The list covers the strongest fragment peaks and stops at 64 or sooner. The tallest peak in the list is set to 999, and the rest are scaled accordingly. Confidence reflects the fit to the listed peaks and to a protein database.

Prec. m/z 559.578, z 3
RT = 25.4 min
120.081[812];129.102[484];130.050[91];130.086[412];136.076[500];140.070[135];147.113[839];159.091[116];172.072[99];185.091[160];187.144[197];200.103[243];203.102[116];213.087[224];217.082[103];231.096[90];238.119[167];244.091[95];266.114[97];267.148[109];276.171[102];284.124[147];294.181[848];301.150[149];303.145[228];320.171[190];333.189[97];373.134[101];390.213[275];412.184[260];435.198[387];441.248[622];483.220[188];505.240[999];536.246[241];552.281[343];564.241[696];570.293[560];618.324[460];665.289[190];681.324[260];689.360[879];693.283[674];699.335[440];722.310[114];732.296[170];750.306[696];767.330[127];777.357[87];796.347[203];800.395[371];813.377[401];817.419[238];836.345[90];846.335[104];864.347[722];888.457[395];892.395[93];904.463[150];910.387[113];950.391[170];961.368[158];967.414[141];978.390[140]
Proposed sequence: YRDEEGNNEEFFK (0.99)
Modifications: none
Chemical formula: C73H101N19O27
Monoisotopic mass: 1675.7114 Da
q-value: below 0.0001
Interpreted peaks:
- immonium F, 120.081
- y1-H2O, 129.102
- y1-NH3, 130.086
- immonium Y, 136.076
- y1, 147.113
- internal-GN, 172.072
- internal-NE, 244.091
- y2-H2O, 276.171
- y2, 294.181
- b2-NH3, 303.145
- b2, 320.171
- internal-NEE, 373.134
- b3, 435.198
- y3, 441.248
- a4, 536.246
- y4-H2O, 552.281
- b4, 564.241
- y4, 570.293
- a5, 665.289
- y5-H2O, 681.324
- b5, 693.283
- y5, 699.335
- a6, 722.310
- b6-H2O, 732.296
- b6, 750.306
- y6-NH3, 796.347
- y6, 813.377
- b7-H2O, 846.335
- b7, 864.347
- y7-NH3, 910.387
- a8, 950.391
- b8-NH3, 961.368
- y8-NH3, 967.414
- b8, 978.390

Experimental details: Species sampled: Sordaria macrospora. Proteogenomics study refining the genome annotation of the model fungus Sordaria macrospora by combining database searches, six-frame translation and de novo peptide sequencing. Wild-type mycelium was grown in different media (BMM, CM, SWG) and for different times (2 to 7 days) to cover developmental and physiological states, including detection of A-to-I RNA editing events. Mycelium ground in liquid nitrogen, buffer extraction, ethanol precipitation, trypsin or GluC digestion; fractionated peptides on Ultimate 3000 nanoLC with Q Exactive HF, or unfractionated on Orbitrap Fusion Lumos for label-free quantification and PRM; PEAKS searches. Sample conditions: strain: R19027 (wild type); genotype: wild type; genome: PRJNA391581; material: mycelium; time: 7 days; medium: BMM liquid medium; method: trypsin digestion, pH 8. Enzyme: trypsin.